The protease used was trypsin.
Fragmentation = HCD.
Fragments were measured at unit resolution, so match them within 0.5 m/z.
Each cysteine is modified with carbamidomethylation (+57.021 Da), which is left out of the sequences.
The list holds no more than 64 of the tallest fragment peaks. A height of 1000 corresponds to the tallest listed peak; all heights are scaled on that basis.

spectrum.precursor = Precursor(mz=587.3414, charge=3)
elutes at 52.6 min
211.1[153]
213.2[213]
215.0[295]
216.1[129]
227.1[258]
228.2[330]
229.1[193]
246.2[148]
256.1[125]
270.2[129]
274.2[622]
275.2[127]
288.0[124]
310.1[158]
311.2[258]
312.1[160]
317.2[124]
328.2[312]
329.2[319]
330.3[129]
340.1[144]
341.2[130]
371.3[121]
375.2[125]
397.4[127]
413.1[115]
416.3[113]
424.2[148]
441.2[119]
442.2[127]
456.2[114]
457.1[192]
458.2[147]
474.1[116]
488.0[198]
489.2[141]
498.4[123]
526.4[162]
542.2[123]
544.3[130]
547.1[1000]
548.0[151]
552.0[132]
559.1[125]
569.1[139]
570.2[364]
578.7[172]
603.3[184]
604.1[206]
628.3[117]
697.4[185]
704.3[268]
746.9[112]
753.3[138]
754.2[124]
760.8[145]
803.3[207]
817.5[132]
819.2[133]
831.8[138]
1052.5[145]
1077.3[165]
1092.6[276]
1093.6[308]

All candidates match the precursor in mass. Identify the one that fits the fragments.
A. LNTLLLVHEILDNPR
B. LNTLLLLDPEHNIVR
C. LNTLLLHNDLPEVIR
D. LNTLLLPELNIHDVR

Candidate D. Series b and y, matched ions: 6 for A, 7 for B, 7 for C and 10 for D.

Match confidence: near certain
Peak identities: 211.1 (b2-NH3), 228.2 (b2), 256.1 (y2-H2O), 274.2 (y2), 311.2 (b3-H2O), 329.2 (b3), 424.2 (b4-H2O), 442.2 (b4), 498.4 (y8^2), 547.1 (y9^2), 603.3 (y10^2), 753.3 (y6), 1092.6 (y9)